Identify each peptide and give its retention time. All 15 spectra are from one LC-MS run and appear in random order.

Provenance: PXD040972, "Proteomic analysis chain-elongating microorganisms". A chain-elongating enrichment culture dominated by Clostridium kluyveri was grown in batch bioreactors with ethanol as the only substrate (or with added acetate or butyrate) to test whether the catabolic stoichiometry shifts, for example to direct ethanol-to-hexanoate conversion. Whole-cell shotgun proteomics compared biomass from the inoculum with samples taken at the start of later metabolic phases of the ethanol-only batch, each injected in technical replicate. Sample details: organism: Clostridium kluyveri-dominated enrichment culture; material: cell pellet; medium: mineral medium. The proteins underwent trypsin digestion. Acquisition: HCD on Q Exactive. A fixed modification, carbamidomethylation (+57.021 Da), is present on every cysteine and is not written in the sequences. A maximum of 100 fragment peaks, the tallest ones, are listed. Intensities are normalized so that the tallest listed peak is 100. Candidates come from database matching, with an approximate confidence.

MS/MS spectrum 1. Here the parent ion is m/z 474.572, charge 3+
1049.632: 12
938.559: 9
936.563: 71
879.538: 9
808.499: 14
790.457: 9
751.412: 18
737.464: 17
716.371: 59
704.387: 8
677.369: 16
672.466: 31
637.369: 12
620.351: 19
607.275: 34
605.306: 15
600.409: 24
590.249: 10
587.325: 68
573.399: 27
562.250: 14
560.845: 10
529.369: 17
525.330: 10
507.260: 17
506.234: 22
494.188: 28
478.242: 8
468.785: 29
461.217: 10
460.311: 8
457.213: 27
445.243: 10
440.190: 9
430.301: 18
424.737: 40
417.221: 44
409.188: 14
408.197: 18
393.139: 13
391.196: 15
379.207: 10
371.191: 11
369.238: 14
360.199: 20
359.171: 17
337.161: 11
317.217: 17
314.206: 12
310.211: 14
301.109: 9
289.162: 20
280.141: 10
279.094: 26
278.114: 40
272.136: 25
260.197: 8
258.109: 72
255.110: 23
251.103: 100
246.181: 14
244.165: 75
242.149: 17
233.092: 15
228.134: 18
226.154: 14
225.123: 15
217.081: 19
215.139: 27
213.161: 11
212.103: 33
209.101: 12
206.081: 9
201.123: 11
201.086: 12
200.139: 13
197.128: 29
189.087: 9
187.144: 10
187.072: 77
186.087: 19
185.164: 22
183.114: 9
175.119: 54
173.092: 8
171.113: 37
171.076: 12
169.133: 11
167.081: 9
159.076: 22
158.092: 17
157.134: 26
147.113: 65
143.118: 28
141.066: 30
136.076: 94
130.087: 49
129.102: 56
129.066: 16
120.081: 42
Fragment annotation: 175.119 (y1) | 289.162 (y2) | 360.199 (y3) | 417.221 (y4) | 587.325 (y6) | 716.371 (y7) | 217.081 (b2) | 494.188 (b4) | 607.275 (b5) | 158.092 (y1-NH3) | 272.136 (y2-NH3) | 457.213 (y5-NH3) | 590.249 (b5-NH3) | 189.087 (a2) | 186.087 (internal-GGA) | 228.134 (internal-LGG) | 391.196 (internal-YNL) | 393.139 (internal-DYN) | 136.076 (immonium Y)
Best match: TDYNLVELGGANR
Estimated confidence: firm
Lower-ranked matches: none in contention
tR = 72.6 min

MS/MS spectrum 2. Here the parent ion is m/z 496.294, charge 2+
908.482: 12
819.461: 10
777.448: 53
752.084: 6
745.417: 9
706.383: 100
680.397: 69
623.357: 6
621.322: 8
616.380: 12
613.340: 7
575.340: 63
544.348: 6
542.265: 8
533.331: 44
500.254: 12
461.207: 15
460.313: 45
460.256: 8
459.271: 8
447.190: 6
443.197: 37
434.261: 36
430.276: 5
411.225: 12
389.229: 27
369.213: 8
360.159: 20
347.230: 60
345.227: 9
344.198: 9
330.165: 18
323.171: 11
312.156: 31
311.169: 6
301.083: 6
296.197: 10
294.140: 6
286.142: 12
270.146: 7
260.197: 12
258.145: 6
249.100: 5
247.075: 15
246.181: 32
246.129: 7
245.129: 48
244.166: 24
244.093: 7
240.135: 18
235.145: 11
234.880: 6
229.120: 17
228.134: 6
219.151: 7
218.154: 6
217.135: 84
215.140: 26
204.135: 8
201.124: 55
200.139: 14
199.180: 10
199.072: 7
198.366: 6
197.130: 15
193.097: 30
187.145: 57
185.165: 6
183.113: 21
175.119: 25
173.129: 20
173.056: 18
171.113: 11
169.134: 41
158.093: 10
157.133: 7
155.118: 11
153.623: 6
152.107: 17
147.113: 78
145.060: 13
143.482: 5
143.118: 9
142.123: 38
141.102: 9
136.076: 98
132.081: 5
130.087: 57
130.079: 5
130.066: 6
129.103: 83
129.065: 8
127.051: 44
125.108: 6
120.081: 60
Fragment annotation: 147.113 (y1) | 260.197 (y2) | 347.230 (y3) | 434.261 (y4) | 533.331 (y5) | 680.397 (y6) | 777.448 (y7) | 389.229 (y7++) | 215.140 (b2) | 129.103 (y1-H2O) | 130.087 (y1-NH3) | 197.130 (b2-H2O) | 187.145 (a2) | 344.198 (internal-PFV) | 120.081 (immonium F)
Best match: LTPFVSSLK
Estimated confidence: firm
Lower-ranked matches: none in contention
tR = 63.6 min

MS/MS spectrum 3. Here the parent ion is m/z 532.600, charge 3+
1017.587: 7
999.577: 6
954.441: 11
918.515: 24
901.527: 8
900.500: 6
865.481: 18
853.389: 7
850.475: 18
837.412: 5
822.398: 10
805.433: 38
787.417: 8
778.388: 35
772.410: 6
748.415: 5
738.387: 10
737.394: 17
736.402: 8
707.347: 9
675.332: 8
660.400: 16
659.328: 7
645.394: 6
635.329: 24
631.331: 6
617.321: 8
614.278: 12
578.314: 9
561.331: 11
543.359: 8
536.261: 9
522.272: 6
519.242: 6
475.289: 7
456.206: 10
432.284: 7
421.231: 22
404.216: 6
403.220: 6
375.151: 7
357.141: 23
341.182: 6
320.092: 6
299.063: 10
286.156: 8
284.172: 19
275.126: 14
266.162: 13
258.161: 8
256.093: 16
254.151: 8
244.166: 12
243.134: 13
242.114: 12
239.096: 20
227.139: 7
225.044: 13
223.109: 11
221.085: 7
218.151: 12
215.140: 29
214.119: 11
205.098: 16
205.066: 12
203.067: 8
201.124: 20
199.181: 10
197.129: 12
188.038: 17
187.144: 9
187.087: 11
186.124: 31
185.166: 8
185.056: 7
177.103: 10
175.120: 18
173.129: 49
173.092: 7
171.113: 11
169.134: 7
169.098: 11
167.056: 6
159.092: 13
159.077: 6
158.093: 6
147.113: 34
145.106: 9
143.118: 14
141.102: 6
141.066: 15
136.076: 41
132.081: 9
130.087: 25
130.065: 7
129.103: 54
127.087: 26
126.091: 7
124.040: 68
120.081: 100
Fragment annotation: 147.113 (y1) | 284.172 (y2) | 421.231 (y3) | 536.261 (y4) | 635.329 (y5) | 748.415 (y6) | 805.433 (y7) | 403.220 (y7++) | 918.515 (y8) | 1017.587 (y9) | 205.066 (b2) | 320.092 (b3) | 129.103 (y1-H2O) | 130.087 (y1-NH3) | 266.162 (y2-H2O) | 617.321 (y5-H2O) | 787.417 (y7-H2O) | 900.500 (y8-H2O) | 999.577 (y9-H2O) | 141.066 (b2-CH4SO) | 256.093 (b3-CH4SO) | 614.278 (b7-CH4SO)
Best match: GM(ox)DSATVLGIVDHHK
Estimated confidence: firm
Lower-ranked matches: none in contention
tR = 51.8 min

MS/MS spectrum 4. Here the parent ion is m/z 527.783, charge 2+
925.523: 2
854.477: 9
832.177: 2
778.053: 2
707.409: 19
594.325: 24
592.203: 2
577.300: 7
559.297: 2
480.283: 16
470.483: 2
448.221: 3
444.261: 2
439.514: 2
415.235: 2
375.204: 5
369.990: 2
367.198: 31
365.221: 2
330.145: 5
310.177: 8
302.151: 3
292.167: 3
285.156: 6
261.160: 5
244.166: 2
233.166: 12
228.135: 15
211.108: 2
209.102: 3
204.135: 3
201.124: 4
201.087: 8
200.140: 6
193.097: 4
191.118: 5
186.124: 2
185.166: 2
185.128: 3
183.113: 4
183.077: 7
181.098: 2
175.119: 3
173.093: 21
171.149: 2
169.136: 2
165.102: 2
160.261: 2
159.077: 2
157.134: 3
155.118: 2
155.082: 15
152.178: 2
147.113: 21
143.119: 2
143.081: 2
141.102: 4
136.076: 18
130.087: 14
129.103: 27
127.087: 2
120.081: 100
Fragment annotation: 147.113 (y1) | 310.177 (y2) | 367.198 (y3) | 480.283 (y4) | 594.325 (y5) | 707.409 (y6) | 854.477 (y7) | 925.523 (y8) | 201.087 (b2) | 129.103 (y1-H2O) | 130.087 (y1-NH3) | 292.167 (y2-H2O) | 577.300 (y5-NH3) | 183.077 (b2-H2O) | 330.145 (b3-H2O) | 173.093 (a2) | 200.140 (internal-LN-CO) | 228.135 (internal-LN) | 233.166 (internal-FL-CO) | 261.160 (internal-FL) | 285.156 (internal-NIG) | 375.204 (internal-FLN) | 448.221 (internal-NIGY) | 120.081 (immonium F) | 136.076 (immonium Y)
Best match: EAFLNIGYK
Estimated confidence: firm
Lower-ranked matches: none in contention
tR = 76.3 min

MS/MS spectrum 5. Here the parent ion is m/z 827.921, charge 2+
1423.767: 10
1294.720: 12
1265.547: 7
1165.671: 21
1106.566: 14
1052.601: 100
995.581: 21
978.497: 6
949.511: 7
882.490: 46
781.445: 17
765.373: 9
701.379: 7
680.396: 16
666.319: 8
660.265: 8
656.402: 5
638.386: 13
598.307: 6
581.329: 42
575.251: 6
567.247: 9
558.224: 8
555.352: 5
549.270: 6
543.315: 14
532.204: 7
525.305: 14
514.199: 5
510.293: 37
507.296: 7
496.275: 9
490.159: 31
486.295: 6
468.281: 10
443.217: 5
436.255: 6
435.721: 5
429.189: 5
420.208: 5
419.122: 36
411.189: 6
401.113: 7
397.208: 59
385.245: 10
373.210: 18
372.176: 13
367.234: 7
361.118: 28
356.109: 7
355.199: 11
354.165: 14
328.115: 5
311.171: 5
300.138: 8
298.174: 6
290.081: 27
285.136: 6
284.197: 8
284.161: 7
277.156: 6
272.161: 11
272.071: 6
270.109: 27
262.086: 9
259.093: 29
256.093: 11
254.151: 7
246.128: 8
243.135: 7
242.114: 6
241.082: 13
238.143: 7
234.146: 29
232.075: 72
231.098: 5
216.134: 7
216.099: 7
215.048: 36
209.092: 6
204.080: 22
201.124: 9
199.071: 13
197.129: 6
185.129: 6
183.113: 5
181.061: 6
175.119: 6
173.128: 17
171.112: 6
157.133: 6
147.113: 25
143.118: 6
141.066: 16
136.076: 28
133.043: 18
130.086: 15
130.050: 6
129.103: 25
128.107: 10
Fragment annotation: 147.113 (y1) | 234.146 (y2) | 397.208 (y3) | 510.293 (y4) | 581.329 (y5) | 680.396 (y6) | 781.445 (y7) | 882.490 (y8) | 995.581 (y9) | 1052.601 (y10) | 1165.671 (y11) | 1294.720 (y12) | 1423.767 (y13) | 232.075 (b2) | 361.118 (b3) | 490.159 (b4) | 660.265 (b6) | 129.103 (y1-H2O) | 130.086 (y1-NH3) | 216.134 (y2-H2O) | 204.080 (a2) | 143.118 (internal-LG-CO) | 157.133 (internal-AI-CO) | 171.112 (internal-LG) | 173.128 (internal-TV-CO) | 183.113 (internal-TV-H2O) | 185.129 (internal-AI) | 201.124 (internal-TV) | 231.098 (internal-EE-CO) | 241.082 (internal-EE-H2O) | 243.135 (internal-EL) | 254.151 (internal-GIT-H2O) | 259.093 (internal-EE) | 262.086 (internal-CE-CO) | 272.071 (internal-CE-H2O) | 272.161 (internal-GIT) | 277.156 (internal-IY) | 284.197 (internal-LGI) | 290.081 (internal-CE) | 354.165 (internal-EEL-H2O) | 372.176 (internal-EEL) | 373.210 (internal-GITT) | 385.245 (internal-LGIT) | 401.113 (internal-CEE-H2O) | 419.122 (internal-CEE) | 532.204 (internal-CEEL) | 133.043 (immonium C(cam)) | 136.076 (immonium Y)
Best match: ACEELGITTVAIYSK
Estimated confidence: firm
Lower-ranked matches: none in contention
tR = 88.6 min

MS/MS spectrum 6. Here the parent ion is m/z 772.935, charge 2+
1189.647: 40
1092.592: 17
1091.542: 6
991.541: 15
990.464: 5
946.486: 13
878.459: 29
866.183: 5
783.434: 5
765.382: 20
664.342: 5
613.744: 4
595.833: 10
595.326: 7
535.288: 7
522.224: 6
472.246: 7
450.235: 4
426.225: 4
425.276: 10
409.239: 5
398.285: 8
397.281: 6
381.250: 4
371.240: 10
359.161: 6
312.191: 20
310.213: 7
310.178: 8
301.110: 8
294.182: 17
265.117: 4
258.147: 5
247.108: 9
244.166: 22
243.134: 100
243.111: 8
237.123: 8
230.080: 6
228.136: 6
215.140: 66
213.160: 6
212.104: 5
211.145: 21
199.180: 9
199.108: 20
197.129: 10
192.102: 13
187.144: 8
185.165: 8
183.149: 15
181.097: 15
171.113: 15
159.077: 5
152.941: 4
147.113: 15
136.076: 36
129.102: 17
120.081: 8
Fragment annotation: 147.113 (y1) | 244.166 (y2) | 535.288 (y4) | 765.382 (y6) | 878.459 (y7) | 991.541 (y8) | 1092.592 (y9) | 1189.647 (y10) | 595.326 (y10++) | 243.134 (b2) | 129.102 (y1-H2O) | 215.140 (a2) | 171.113 (internal-PT-CO) | 181.097 (internal-PT-H2O) | 183.149 (internal-IP-CO) | 199.108 (internal-PT) | 211.145 (internal-IP) | 294.182 (internal-IPT-H2O) | 312.191 (internal-IPT) | 425.276 (internal-IPTI) | 136.076 (immonium Y) | 595.833 (y10++ iso1)
Best match: LEIPTIITEQYPK
Estimated confidence: firm
Lower-ranked matches: none in contention
tR = 102.3 min

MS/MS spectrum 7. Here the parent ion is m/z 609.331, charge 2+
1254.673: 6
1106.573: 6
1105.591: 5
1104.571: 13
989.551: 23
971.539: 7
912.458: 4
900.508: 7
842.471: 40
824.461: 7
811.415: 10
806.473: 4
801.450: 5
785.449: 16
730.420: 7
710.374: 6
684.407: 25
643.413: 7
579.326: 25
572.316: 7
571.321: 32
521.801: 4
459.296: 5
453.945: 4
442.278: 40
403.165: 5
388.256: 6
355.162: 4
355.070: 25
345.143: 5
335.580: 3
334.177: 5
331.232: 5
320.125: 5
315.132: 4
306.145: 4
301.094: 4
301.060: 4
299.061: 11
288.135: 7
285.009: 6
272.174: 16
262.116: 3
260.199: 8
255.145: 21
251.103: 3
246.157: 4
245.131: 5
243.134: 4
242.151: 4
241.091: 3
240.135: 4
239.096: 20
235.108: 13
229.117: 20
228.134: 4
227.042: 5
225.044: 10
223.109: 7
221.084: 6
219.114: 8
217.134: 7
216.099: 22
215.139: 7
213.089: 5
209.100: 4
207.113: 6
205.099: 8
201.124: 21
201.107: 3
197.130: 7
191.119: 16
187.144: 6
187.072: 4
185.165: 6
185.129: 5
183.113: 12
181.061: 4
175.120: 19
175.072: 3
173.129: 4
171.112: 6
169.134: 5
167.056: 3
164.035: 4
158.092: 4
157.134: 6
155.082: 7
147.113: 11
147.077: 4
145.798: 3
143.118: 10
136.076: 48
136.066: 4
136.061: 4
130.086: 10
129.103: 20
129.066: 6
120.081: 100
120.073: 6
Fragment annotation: 175.120 (y1) | 272.174 (y2) | 442.278 (y4) | 571.321 (y5) | 684.407 (y6) | 785.449 (y7) | 842.471 (y8) | 989.551 (y9) | 1104.571 (y10) | 229.117 (b2) | 158.092 (y1-NH3) | 255.145 (y2-NH3) | 824.461 (y8-H2O) | 971.539 (y9-H2O) | 201.124 (a2) | 288.135 (internal-FGT-H2O) | 306.145 (internal-FGT) | 320.125 (internal-DFG) | 120.081 (immonium F)
Best match: LDFGTIEGLPR
Estimated confidence: firm
Lower-ranked matches: none in contention
tR = 97.6 min

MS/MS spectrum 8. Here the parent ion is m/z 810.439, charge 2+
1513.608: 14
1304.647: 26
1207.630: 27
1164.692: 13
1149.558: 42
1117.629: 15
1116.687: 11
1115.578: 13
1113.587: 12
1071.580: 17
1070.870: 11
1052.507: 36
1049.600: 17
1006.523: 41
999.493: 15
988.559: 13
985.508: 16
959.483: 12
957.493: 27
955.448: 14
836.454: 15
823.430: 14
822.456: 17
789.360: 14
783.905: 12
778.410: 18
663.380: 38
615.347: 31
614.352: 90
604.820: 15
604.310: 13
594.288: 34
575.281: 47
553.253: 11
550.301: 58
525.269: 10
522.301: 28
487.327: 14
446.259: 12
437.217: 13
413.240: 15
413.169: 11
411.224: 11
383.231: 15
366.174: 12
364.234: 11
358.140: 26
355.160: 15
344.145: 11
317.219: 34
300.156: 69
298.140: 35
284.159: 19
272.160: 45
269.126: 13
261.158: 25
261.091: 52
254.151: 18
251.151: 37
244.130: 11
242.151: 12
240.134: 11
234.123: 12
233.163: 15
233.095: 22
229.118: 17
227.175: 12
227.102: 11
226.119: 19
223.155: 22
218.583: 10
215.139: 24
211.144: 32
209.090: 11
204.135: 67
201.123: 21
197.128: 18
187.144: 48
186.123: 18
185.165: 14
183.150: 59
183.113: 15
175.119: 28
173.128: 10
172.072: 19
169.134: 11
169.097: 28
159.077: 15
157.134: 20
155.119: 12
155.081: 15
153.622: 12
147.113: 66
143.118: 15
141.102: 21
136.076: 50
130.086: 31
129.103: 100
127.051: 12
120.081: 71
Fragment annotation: 147.113 (y1) | 204.135 (y2) | 317.219 (y3) | 446.259 (y4) | 614.352 (y6) | 957.493 (y9) | 1207.630 (y11) | 300.156 (b3) | 413.240 (b4) | 550.301 (b5) | 663.380 (b6) | 778.410 (b7) | 1006.523 (b9) | 129.103 (y1-H2O) | 130.086 (y1-NH3) | 186.123 (y2-H2O) | 159.077 (a2) | 272.160 (a3) | 522.301 (a5) | 298.140 (internal-PAE) | 344.145 (internal-DID) | 364.234 (internal-IIH) | 411.224 (internal-PAEI) | 413.169 (internal-DPAE)
Best match: ADIIHIDIDPAEIGK
Estimated confidence: firm
Lower-ranked matches: none in contention
tR = 97.9 min

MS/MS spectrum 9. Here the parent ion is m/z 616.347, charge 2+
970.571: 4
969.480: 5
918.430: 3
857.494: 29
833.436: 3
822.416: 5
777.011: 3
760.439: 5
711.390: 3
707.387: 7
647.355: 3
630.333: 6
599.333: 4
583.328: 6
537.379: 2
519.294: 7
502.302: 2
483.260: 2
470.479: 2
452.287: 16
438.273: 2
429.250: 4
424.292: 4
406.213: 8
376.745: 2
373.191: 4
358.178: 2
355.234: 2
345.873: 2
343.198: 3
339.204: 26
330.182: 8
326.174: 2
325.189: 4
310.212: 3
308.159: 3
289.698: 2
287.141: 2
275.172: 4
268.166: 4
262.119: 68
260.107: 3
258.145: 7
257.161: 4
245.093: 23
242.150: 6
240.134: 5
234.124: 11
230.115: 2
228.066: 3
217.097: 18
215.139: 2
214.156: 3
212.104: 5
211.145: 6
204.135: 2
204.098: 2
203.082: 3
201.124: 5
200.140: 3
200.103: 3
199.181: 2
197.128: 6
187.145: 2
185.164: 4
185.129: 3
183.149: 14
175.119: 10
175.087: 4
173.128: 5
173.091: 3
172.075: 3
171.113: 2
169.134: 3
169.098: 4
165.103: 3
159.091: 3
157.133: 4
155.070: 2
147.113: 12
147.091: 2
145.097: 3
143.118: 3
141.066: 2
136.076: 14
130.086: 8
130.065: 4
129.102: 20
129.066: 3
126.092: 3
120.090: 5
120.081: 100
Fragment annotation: 147.113 (y1) | 275.172 (y2) | 406.213 (y3) | 519.294 (y4) | 647.355 (y5) | 760.439 (y6) | 857.494 (y7) | 429.250 (y7++) | 970.571 (y8) | 262.119 (b2) | 129.102 (y1-H2O) | 130.086 (y1-NH3) | 257.161 (y2-H2O) | 258.145 (y2-NH3) | 630.333 (y5-NH3) | 245.093 (b2-NH3) | 358.178 (b3-NH3) | 234.124 (a2) | 183.149 (internal-LP-CO) | 211.145 (internal-LP) | 214.156 (internal-IQ-CO) | 242.150 (internal-IQ) | 260.107 (internal-MQ) | 325.189 (internal-NLP) | 339.204 (internal-PIQ) | 355.234 (internal-IQI) | 373.191 (internal-QIM) | 438.273 (internal-NLPI) | 452.287 (internal-LPIQ) | 583.328 (internal-PIQIM) | 711.390 (internal-PIQIMQ) | 120.081 (immonium F)
Best match: FNLPIQIMQK
Estimated confidence: firm
Lower-ranked matches: none in contention
tR = 99.4 min

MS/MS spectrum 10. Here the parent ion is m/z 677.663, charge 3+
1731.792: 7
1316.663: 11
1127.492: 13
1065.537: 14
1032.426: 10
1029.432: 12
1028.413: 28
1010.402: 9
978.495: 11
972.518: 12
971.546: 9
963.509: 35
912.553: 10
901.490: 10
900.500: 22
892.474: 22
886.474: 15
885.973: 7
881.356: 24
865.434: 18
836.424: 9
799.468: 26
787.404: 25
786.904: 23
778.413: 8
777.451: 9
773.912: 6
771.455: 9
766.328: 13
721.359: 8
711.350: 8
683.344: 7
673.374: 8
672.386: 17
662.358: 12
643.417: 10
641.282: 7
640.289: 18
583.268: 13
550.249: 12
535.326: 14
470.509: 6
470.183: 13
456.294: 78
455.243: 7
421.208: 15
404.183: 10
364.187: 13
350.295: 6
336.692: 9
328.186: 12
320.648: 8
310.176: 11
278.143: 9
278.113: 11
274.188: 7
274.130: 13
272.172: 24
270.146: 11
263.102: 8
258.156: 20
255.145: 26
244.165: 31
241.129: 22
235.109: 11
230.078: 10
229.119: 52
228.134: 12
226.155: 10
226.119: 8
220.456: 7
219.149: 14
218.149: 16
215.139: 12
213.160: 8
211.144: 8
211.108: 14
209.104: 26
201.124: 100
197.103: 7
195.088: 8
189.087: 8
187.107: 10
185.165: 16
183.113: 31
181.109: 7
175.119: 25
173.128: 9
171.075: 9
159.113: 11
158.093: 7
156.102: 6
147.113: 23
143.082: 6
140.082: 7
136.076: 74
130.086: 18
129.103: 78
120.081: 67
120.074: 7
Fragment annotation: 147.113 (y1) | 218.149 (y2) | 535.326 (y5) | 672.386 (y6) | 336.692 (y6++) | 771.455 (y7) | 900.500 (y8) | 209.104 (b2) | 470.183 (b4) | 583.268 (b5) | 640.289 (b6) | 320.648 (b6++) | 1032.426 (b9) | 129.103 (y1-H2O) | 130.086 (y1-NH3) | 201.124 (y2-NH3) | 328.186 (y6-NH3++) | 181.109 (a2) | 455.243 (internal-HGFI) | 120.081 (immonium F) | 136.076 (immonium Y)
Best match: HAM(ox)NLGYNDVEVHGFIAK
Estimated confidence: firm
Lower-ranked matches: none in contention
tR = 66.6 min

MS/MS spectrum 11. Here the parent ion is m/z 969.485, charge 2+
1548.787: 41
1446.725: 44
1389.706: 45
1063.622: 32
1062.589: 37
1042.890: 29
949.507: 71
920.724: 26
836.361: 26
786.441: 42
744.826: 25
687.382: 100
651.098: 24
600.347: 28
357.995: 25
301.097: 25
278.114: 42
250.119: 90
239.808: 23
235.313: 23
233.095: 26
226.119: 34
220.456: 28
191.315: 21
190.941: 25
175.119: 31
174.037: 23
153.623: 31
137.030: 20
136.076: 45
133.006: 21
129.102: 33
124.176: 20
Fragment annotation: 175.119 (y1) | 600.347 (y5) | 687.382 (y6) | 786.441 (y7) | 949.507 (y8) | 1062.589 (y9) | 1389.706 (y12) | 1446.725 (y13) | 278.114 (b2) | 250.119 (a2) | 136.076 (immonium Y)
Best match: NYLTGPDDIYVSPSQIR
Estimated confidence: firm
Lower-ranked matches: none in contention
tR = 96.2 min

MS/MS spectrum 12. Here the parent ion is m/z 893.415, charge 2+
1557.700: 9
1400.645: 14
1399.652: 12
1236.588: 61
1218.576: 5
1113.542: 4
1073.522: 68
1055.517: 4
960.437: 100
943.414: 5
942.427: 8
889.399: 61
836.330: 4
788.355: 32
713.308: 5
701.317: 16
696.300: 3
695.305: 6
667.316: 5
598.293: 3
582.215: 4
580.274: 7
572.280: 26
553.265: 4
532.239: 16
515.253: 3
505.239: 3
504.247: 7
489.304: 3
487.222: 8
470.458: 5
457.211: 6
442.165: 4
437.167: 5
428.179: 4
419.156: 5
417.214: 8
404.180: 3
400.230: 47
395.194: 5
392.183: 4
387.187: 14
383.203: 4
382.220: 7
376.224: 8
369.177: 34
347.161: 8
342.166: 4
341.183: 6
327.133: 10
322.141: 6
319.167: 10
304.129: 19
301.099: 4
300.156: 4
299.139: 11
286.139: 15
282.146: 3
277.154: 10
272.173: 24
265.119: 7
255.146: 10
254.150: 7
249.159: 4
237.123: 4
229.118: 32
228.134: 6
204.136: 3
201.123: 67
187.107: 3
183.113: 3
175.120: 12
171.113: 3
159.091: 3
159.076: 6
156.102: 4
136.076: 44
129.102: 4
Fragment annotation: 175.120 (y1) | 272.173 (y2) | 400.230 (y3) | 515.253 (y4) | 572.280 (y5) | 701.317 (y6) | 788.355 (y7) | 889.399 (y8) | 960.437 (y9) | 1073.522 (y10) | 1236.588 (y11) | 1399.652 (y12) | 1557.700 (y14) | 229.118 (b2) | 286.139 (b3) | 387.187 (b4) | 713.308 (b6) | 255.146 (y2-NH3) | 382.220 (y3-H2O) | 383.203 (y3-NH3) | 942.427 (y9-H2O) | 943.414 (y9-NH3) | 1055.517 (y10-H2O) | 1218.576 (y11-H2O) | 369.177 (b4-H2O) | 532.239 (b5-H2O) | 695.305 (b6-H2O) | 201.123 (a2) | 159.076 (internal-GT) | 171.113 (internal-IG) | 237.123 (internal-TY-CO) | 249.159 (internal-YL-CO) | 265.119 (internal-TY) | 277.154 (internal-YL) | 299.139 (internal-YY-CO) | 304.129 (internal-GTY-H2O) | 322.141 (internal-GTY) | 327.133 (internal-YY) | 428.179 (internal-TYY) | 136.076 (immonium Y) | 1400.645 (y12 iso1)
Best match: DIGTYYLATSEGDQPR
Estimated confidence: firm
Lower-ranked matches: none in contention
tR = 81.0 min

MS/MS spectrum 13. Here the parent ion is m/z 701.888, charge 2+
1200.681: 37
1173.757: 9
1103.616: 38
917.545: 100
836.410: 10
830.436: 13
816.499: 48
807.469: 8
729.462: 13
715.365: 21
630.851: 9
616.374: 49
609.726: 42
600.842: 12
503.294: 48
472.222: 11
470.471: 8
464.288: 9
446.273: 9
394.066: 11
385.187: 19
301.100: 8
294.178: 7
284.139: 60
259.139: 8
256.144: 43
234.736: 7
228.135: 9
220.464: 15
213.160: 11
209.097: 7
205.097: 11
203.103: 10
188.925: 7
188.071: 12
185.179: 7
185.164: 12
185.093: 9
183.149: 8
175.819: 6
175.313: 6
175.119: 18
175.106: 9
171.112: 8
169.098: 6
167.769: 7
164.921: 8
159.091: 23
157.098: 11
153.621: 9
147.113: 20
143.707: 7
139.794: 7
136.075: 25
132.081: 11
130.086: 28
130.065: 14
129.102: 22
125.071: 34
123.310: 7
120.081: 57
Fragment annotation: 175.119 (y1) | 446.273 (y4) | 503.294 (y5) | 616.374 (y6) | 729.462 (y7) | 816.499 (y8) | 917.545 (y9) | 1103.616 (y10) | 1200.681 (y11) | 600.842 (y11++) | 203.103 (b2) | 259.139 (y2-NH3) | 185.093 (b2-H2O) | 175.106 (a2) | 228.135 (internal-LGG) | 385.187 (internal-TPW) | 472.222 (internal-PWTS) | 159.091 (immonium W)
Best match: TTPWTSILGGLTR
Estimated confidence: firm
Lower-ranked matches: none in contention
tR = 108.3 min

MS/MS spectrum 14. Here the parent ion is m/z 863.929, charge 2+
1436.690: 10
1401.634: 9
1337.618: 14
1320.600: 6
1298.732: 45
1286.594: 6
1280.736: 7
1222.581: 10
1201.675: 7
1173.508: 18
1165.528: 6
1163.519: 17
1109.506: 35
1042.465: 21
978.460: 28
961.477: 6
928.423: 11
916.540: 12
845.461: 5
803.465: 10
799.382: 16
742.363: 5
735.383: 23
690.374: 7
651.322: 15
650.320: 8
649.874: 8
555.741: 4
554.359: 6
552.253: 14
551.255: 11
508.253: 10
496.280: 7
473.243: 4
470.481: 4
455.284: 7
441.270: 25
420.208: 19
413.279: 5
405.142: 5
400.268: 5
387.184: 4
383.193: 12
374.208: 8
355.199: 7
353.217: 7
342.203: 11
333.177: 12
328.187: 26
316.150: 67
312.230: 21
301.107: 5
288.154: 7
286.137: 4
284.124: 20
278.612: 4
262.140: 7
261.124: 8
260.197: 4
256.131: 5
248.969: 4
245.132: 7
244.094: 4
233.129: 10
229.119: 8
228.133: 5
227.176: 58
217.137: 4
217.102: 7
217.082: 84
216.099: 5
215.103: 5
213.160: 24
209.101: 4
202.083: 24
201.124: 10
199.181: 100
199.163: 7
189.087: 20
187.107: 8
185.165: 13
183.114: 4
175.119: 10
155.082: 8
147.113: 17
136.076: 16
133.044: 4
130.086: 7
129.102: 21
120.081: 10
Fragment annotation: 175.119 (y1) | 742.363 (y6) | 799.382 (y7) | 928.423 (y8) | 1042.465 (y9) | 1173.508 (y10) | 1286.594 (y11) | 1401.634 (y12) | 227.176 (b2) | 441.270 (b4) | 554.359 (b5) | 508.253 (y4-CH4SO) | 735.383 (y7-CH4SO) | 1109.506 (y10-CH4SO) | 1337.618 (y12-CH4SO) | 1436.690 (y13-CH4SO) | 199.181 (a2) | 413.279 (a4) | 228.133 (internal-GGL) | 244.094 (internal-EGG) | 328.187 (internal-IVD) | 136.076 (immonium Y)
Best match: LIVDLMNEGGLSYM(ox)R
Estimated confidence: firm
Lower-ranked matches: none in contention
tR = 102.8 min

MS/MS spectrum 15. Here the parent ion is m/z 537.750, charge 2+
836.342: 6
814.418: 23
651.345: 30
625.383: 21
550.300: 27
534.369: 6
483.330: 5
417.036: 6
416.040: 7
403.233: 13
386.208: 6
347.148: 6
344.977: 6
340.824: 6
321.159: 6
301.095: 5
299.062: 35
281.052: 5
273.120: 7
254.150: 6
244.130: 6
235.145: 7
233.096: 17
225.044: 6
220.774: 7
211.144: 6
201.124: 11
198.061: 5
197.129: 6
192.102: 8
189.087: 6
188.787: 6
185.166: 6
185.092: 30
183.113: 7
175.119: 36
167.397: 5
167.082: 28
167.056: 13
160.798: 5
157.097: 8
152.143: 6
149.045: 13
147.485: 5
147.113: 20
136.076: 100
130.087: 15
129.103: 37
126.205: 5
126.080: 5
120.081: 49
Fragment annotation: 175.119 (y1) | 403.233 (y3) | 550.300 (y4) | 651.345 (y5) | 814.418 (y6) | 273.120 (y2-NH3) | 386.208 (y3-NH3) | 233.096 (a2) | 120.081 (immonium F) | 136.076 (immonium Y)
Best match: EMYTFLDR
Estimated confidence: firm
Lower-ranked matches: none in contention
tR = 75.8 min